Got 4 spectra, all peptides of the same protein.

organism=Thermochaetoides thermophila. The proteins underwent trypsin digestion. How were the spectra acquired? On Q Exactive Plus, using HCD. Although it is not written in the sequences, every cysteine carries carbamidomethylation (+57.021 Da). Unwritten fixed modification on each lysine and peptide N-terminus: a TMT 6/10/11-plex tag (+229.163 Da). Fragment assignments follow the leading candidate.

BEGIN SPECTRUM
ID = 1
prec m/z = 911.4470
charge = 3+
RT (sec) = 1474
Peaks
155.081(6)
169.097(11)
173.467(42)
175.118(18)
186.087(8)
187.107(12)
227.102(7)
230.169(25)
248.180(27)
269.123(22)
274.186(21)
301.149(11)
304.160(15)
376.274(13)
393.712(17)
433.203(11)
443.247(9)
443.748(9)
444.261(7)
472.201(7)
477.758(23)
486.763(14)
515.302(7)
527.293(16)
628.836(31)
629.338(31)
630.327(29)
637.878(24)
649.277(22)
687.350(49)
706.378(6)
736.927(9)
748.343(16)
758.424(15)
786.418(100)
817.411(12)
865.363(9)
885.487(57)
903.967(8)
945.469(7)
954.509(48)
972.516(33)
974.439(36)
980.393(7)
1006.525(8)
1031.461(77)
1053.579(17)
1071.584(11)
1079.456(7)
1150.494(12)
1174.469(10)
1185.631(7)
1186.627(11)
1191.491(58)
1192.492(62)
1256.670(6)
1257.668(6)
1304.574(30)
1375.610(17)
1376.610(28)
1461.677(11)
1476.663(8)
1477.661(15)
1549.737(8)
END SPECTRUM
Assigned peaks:
- int. GP, 155.081
- int. VS-H2O, 169.097
- y1, 175.118
- int. NA, 186.087
- int. VS, 187.107
- int. PE, 227.102
- whole tag, 230.169
- int. SVN, 301.149
- y2, 304.160
- y3, 433.203
- b2, 444.261
- b3, 515.302
- b4, 630.327
- y5, 649.277
- b5, 687.350
- y6, 748.343
- a6, 758.424
- b6, 786.418
- b7, 885.487
- b8-H2O, 954.509
- b8, 972.516
- y8, 974.439
- y9, 1031.461
- b9-H2O, 1053.579
- b9, 1071.584
- y10-NH3, 1174.469
- b10, 1185.631
- y10, 1191.491
- y10 isotope, 1192.492
- b11, 1256.670
- b11 isotope, 1257.668
- y11, 1304.574
- y12, 1375.610
- y13, 1476.663
Best hit: DVADGVVSVNATALCGPEVSEEER 99%

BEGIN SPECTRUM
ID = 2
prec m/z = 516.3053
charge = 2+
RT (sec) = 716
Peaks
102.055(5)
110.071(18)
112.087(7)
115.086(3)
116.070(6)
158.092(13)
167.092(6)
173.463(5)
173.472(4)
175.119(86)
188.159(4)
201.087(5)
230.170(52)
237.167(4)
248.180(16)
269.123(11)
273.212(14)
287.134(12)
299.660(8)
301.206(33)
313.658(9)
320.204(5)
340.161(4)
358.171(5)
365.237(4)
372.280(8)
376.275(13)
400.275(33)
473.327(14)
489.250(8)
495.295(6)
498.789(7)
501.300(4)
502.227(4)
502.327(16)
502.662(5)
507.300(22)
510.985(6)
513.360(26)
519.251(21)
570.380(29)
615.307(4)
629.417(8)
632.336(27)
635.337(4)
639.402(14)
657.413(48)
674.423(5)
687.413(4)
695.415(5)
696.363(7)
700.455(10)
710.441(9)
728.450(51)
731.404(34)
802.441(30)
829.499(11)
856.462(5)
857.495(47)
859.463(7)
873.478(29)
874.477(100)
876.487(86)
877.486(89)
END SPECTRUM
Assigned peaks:
- imm E, 102.055
- imm R-NH3, 112.087
- y1-NH3, 158.092
- y1, 175.119
- int. AE, 201.087
- whole tag, 230.170
- a1, 273.212
- y2-NH3, 287.134
- b1, 301.206
- y3-NH3, 358.171
- a2, 372.280
- b2, 400.275
- y5-NH3, 502.227
- parent-H2O++, 507.300
- b3, 513.360
- y5, 519.251
- b4, 570.380
- y6-NH3, 615.307
- a5, 629.417
- y6, 632.336
- b5-H2O, 639.402
- b5, 657.413
- a6, 700.455
- b6-H2O, 710.441
- b6, 728.450
- y7, 731.404
- a7, 829.499
- b7, 857.495
Best hit: AVLGSAER 99%

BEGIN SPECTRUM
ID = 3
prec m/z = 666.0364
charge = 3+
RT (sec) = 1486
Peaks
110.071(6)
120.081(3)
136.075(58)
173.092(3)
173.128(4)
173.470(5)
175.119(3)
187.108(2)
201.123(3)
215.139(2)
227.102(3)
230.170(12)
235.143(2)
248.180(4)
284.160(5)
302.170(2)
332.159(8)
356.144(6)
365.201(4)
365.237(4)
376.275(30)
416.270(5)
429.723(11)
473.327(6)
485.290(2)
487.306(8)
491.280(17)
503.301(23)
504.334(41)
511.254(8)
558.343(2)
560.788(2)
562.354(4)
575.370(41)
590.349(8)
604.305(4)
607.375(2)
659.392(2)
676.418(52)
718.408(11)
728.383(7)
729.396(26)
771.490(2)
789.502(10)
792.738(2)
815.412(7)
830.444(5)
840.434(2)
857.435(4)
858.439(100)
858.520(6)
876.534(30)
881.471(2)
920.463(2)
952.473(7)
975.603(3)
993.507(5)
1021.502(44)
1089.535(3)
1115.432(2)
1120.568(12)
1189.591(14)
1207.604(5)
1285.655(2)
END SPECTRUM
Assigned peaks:
- imm Y, 136.075
- int. TA, 173.092
- int. SL-CO, 173.128
- int. VS, 187.108
- int. SL, 201.123
- int. LT, 215.139
- int. PE, 227.102
- whole tag, 230.170
- int. VSP, 284.160
- int. SLT, 302.170
- int. PEE, 356.144
- y1, 376.275
- b2, 416.270
- b3-H2O, 485.290
- y2-NH3, 487.306
- b3, 503.301
- y2, 504.334
- y3-NH3, 558.343
- y3, 575.370
- y4-NH3, 659.392
- y4, 676.418
- b5, 729.396
- y5-H2O, 771.490
- y5, 789.502
- a6, 830.444
- b6-H2O, 840.434
- b6, 858.439
- y6-H2O, 858.520
- y6, 876.534
- y7, 975.603
- a7, 993.507
- b7, 1021.502
- b8, 1120.568
- b9-H2O, 1189.591
- b9, 1207.604
Best hit: SVSPEEYVSLTAQK 99%

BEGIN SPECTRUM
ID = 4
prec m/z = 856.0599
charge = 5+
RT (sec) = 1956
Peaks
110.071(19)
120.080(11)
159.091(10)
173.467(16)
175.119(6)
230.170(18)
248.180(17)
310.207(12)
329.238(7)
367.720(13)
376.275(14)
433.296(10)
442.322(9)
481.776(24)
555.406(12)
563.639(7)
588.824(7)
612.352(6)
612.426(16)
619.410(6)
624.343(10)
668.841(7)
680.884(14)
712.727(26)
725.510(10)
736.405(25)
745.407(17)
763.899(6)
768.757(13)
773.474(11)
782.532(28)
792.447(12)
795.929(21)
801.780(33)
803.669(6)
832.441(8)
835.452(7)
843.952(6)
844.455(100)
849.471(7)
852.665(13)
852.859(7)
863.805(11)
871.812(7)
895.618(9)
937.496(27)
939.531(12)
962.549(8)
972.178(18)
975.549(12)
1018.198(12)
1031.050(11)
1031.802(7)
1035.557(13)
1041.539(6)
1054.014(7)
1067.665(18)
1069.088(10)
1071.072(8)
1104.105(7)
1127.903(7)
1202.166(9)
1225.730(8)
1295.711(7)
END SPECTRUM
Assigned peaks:
- imm H, 110.071
- imm W, 159.091
- y1, 175.119
- whole tag, 230.170
- y3++, 310.207
- b1, 329.238
- y4++, 367.720
- b2, 442.322
- y6++, 481.776
- b3, 555.406
- y8++, 588.824
- b4, 612.426
- y3, 619.410
- y9++, 624.343
- y10++, 680.884
- b17+++, 712.727
- b5, 725.510
- b18+++, 736.405
- y11++, 745.407
- b19+++, 768.757
- b6, 782.532
- y12++, 795.929
- b20+++, 801.780
- b15++, 832.441
- y13-H2O++, 835.452
- y13++, 844.455
- parent-NH3^5, 852.665
- parent-NH3^5 isotope, 852.859
- b21+++, 863.805
- y19+++, 871.812
- b7, 895.618
- y14++, 937.496
- y6, 962.549
- y22+++, 972.178
- y16++, 1035.557
- b9, 1067.665
- y17++, 1071.072
- b18++, 1104.105
- y27+++, 1127.903
- b20++, 1202.166
- b11, 1225.730
Best hit: VLLGLGLGDGTHGEDKDAPVWPTELAVDLDDSKR 90%

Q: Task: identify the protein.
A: threonine--tRNA ligase (CTHT_0060580, G0SF27, Chaetomium thermophilum).

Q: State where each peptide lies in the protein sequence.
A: AVLGSAER (381-388), VLLGLGLGDGTHGEDKDAPVWPTELAVDLDDSKR (431-464), DVADGVVSVNATALCGPEVSEEER (488-511), SVSPEEYVSLTAQK (614-627).

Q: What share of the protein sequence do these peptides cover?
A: 10% of the sequence (80 out of 798 residues).